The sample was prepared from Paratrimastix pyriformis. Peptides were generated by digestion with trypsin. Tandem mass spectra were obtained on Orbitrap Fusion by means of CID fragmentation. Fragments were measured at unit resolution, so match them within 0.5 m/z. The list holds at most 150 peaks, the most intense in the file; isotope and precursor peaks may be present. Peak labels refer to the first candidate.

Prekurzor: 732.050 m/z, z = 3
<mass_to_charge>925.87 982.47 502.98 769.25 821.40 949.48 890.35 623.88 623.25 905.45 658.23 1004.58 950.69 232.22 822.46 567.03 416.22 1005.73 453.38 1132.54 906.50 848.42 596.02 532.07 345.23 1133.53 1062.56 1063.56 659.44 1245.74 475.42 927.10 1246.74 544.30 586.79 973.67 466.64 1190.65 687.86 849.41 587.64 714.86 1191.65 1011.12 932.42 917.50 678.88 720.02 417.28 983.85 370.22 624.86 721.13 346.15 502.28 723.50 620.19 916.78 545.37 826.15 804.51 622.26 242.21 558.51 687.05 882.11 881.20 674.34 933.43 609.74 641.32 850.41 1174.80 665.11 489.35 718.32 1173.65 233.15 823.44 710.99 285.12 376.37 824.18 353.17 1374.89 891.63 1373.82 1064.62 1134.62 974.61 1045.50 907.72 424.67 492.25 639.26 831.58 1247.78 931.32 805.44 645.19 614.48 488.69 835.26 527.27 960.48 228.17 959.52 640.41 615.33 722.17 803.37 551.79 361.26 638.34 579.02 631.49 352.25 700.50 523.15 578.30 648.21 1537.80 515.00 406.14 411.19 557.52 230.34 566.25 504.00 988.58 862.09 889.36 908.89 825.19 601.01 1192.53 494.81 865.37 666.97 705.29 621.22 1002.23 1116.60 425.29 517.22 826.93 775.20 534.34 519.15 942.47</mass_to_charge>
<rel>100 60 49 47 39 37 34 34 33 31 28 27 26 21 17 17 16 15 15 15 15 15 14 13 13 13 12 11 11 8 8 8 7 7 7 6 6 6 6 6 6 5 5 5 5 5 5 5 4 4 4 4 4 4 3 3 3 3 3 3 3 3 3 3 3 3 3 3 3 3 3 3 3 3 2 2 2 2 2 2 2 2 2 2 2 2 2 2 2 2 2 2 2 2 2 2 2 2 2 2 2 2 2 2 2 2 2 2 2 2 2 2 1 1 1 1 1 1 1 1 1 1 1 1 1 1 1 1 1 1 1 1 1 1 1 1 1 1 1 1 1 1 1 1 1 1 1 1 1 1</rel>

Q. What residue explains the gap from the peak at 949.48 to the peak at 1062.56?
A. They sit 113.08 apart, and that matches leucine or isoleucine (L/I) (residue mass 113.08).

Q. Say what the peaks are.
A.
mz,ion
232.22,y2 +GR
345.23,y3 +L
416.22,y4 +A
544.30,y5 +Q
658.23,y6 +N
821.40,y7 +Y
949.48,y8 +Q
475.42,y8++
1062.56,y9 +I
532.07,y9++
1190.65,y10 +Q
596.02,y10++
917.50,y16++
848.42,b5
905.45,b6 +G
453.38,b6++
1004.58,b7 +V
502.98,b7++
1132.54,b8 +Q
567.03,b8++
1245.74,b9 +I
623.25,b9++
1373.82,b10 +Q
769.25,b11++ +Y
890.35,b13++ +NQ
925.87,b14++ +A
982.47,b15++ +L
641.32,y6-NH3
932.42,y8-NH3
718.32,b4-NH3
417.28,y4 M+1
545.37,y5 M+1
822.46,y7 M+1
849.41,b5 M+1
906.50,b6 M+1
933.43,y8-NH3 M+1
1005.73,b7 M+1
1133.53,b8 M+1
1191.65,y10 M+1
1246.74,b9 M+1
1374.89,b10 M+1

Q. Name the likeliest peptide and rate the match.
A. {"(tmt)-MMQDLGVQIQYNQALGR": "99%"}

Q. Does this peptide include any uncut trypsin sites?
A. Zero.